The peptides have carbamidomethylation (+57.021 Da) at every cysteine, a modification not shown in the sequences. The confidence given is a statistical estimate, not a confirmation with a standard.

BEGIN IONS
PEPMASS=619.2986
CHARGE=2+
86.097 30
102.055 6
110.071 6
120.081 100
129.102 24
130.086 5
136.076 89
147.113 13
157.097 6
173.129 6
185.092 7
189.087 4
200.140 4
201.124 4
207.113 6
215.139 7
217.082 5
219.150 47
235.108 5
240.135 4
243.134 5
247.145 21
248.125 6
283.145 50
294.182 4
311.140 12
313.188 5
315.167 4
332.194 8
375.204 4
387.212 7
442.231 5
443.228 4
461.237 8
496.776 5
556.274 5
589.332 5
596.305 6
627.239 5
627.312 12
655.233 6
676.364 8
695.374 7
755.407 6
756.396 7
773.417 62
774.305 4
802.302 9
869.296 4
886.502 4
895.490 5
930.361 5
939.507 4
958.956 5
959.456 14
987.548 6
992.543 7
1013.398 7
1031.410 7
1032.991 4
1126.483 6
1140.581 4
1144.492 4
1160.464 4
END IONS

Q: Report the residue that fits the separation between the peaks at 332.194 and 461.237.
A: A gap of 129.043 fits glutamate (E), residue mass 129.043.

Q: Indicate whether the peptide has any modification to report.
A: Yes. Mods: acetylation on the N-terminus and phosphorylation on T2.

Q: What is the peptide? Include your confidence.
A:
#1 (+42.01)-QT(+79.97)IPSKENAK: fairly confident

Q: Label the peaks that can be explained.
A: 86.097 is imm. L/I | 102.055 is imm. E | 129.102 is y(1)-H2O | 130.086 is y(1)-NH3 | 147.113 is y(1) | 200.140 is y(2)-H2O | 201.124 is y(2)-NH3 | 313.188 is PSK internal | 315.167 is y(3)-NH3 | 332.194 is y(3) | 387.212 is y(7)²⁺ | 442.231 is PSKE internal | 443.228 is y(4)-H2O | 461.237 is y(4) | 556.274 is PSKEN internal | 589.332 is y(5) | 627.312 is PSKENA internal | 676.364 is y(6) | 755.407 is y(7)-H2O | 756.396 is y(7)-NH3 | 773.417 is y(7) | 886.502 is y(8)

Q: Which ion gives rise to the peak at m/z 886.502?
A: At m/z 886.502 the ion is y(8), which denotes the last 8 residues (IPSKENAK), charge 1+.

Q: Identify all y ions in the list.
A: y1, y3, y4, y5, y6, y7 and y8.